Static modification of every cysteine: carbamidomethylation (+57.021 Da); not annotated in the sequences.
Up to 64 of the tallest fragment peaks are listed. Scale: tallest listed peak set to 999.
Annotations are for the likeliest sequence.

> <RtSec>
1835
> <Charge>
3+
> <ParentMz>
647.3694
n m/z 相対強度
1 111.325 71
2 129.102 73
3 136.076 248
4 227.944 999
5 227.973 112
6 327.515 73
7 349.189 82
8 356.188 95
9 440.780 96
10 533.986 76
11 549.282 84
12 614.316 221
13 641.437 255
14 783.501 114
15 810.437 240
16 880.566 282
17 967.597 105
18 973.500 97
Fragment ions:
y1-H2O	129.102
imm Y	136.076
b7(2+)	356.188
y9(2+)	440.780
b6	614.316
y6	641.437
b8	810.437
y9	880.566
y10	967.597
b9	973.500
Candidate peptides: {"KLEEGGPVYSPAAPVAVKK": "90%"}
Mods: none; Formula: C89H146N22O26; Calculated monoisotopic mass: 1939.0779 Da; Mass error: +4.4 ppm; Matched intensity: 52%; Cleavages seen: 6 of 18; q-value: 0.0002; Order not shown by the fragments: K1-G6, P11-A13, P14-K19

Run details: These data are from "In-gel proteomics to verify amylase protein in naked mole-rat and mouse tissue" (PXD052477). The study's record names Mus musculus and Heterocephalus glaber. Tissue homogenized in RIPA, SDS-PAGE, gel bands (22-65 kDa) excised, reduced, alkylated, trypsin digested, StageTip cleanup; nanoLC C18 on Orbitrap Exploris 480 with FAIMS (-40/-60 V), DDA top 12. Sample conditions: extract: in-gel tryptic digest. Digestion enzyme: trypsin. Instrument = Orbitrap Exploris 480; fragmentation = HCD.